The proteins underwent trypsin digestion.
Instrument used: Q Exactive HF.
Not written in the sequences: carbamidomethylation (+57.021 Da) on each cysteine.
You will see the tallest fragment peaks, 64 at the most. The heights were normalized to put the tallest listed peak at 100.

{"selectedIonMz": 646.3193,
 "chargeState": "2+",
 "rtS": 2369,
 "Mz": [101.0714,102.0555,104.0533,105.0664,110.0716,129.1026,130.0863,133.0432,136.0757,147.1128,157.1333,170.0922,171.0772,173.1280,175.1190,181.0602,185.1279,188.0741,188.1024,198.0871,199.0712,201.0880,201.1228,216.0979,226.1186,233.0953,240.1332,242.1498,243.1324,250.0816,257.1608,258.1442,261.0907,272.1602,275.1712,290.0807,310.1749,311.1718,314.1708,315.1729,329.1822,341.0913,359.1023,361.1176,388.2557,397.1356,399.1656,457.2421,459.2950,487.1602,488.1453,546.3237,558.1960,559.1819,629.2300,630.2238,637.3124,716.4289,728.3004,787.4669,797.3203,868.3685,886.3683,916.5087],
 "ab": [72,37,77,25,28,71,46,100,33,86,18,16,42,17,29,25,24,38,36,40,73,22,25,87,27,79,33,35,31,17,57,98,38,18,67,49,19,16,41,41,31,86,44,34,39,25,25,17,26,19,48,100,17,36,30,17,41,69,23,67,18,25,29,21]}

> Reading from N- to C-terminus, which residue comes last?
Lysine [K].

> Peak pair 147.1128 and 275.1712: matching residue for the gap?
The peaks are 128.0584 apart, matching glutamine (Q) with residue mass 128.0586.

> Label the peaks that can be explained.
147.1128 = y1, 275.1712 = y2, 388.2557 = y3, 459.2950 = y4, 546.3237 = y5, 716.4289 = y7, 787.4669 = y8, 916.5087 = y9, 216.0979 = b2, 129.1026 = y1-H2O, 130.0863 = y1-NH3, 257.1608 = y2-H2O, 258.1442 = y2-NH3, 198.0871 = b2-H2O, 199.0712 = b2-NH3, 359.1023 = b3-NH3, 487.1602 = b4-H2O, 488.1453 = b4-NH3, 558.1960 = b5-H2O, 559.1819 = b5-NH3, 629.2300 = b6-H2O, 630.2238 = b6-NH3, 728.3004 = b7-H2O, 886.3683 = b9-H2O, 101.0714 = a1, 188.1024 = a2, 637.3124 = prec-H2O 2+, 157.1333 = int. AI-CO, 185.1279 = int. AI, 201.0880 = int. EA, 242.1498 = int. IQ, 272.1602 = int. SAI, 290.0807 = int. CE, 329.1822 = int. AAVS, 361.1176 = int. CEA, 102.0555 = immonium E, 133.0432 = immonium C(cam)

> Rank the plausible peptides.
QSCEAAVSAIQK [near certain, 99%]

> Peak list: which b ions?
b2.

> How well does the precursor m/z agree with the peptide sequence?
A theoretical m/z of 646.3192 puts the error at +0.2 ppm.

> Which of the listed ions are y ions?
y1, y2, y3, y4, y5, y7, y8 and y9.

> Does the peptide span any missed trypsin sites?
None.